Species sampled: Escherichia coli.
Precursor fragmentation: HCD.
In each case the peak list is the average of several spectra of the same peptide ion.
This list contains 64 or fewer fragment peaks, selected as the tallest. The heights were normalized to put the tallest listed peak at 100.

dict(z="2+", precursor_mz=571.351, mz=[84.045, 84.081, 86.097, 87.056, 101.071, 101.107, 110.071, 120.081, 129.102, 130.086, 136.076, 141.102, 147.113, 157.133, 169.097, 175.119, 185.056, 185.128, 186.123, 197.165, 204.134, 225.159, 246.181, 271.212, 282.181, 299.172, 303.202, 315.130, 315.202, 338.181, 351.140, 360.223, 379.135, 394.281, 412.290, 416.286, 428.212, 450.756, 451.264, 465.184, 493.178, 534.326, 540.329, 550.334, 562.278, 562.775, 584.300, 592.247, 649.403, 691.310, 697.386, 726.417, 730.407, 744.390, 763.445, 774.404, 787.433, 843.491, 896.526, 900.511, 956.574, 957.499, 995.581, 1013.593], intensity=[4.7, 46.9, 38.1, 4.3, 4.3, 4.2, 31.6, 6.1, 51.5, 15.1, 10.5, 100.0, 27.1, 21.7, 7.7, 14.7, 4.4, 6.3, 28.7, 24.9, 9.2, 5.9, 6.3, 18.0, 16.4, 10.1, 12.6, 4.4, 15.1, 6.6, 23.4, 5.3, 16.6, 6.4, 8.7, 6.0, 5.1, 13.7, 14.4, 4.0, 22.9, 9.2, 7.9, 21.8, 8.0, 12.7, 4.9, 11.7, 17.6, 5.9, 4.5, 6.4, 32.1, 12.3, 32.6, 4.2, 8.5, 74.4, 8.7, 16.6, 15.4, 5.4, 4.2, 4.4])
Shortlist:
* K(cam)IIGEQLGVK, probability 70%
* (cam)-KIIGEQLGVK, probability 25%
Localization is not certain.
Protein's organism: Escherichia coli
Peak identities for the first candidate: {"Imm-E-H2O": 84.045, "Imm-K-NH3": 84.081, "Imm-L/I": 86.097, "Imm-Q": 101.071, "Imm-K": 101.107, "y1-H2O": 129.102, "y1-NH3": 130.086, "y1": 147.113, "y2": 246.181, "a2": 271.212, "b2-NH3": 282.181, "QLG internal": 299.172, "y3": 303.202, "GEQ internal": 315.130, "b3-H2O": 394.281, "b3": 412.290, "y4": 416.286, "IGEQ internal": 428.212, "b6": 726.417, "y7": 730.407, "y8": 843.491, "b8": 896.526, "y9": 956.574, "b9": 995.581}